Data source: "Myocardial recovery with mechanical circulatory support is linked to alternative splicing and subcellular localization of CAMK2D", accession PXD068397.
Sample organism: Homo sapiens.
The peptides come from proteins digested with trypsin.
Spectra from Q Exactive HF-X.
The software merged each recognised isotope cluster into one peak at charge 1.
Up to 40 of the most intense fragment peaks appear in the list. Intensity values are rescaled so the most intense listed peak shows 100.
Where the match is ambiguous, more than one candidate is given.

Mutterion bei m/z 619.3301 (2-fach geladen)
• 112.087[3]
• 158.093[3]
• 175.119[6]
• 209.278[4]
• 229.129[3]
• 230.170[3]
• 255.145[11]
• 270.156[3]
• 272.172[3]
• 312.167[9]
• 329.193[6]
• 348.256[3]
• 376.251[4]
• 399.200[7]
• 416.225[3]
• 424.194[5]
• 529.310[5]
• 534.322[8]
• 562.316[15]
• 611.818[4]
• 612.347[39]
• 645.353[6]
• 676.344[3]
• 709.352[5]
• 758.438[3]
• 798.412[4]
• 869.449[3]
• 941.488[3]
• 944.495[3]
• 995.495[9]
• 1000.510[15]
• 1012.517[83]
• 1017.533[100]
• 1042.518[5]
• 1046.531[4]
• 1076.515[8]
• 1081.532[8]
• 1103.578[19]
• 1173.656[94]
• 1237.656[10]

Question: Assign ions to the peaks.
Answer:
y1 +R	175.119
y2 +P	272.172
y3 +G	329.193
y4 +S	416.225
y5 +L	529.310
y6 +M[+15.9949]	676.344
b1 +[+304.2071]-A	376.251
b3 +AD	562.316
b4 +M[+15.9949]	709.352
y1-NH3	158.093
y2-NH3	255.145
y3-NH3	312.167
y4-NH3	399.200
y6-CH4SO	612.347
y8-CH4SO	798.412
b4-CH4SO	645.353
b5-CH4SO	758.438
a1	348.256
a3	534.322
parent	1237.656
immonium R-NH3	112.087

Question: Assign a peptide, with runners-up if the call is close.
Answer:
1. [+304.2071]-AADM[+15.9949]LSGPR: 99%

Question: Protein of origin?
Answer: Delta-1-pyrroline-5-carboxylate dehydrogenase, mitochondrial (ALDH4A1, P30038), residues 131 to 139.

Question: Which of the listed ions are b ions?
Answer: b1, b3 and b4.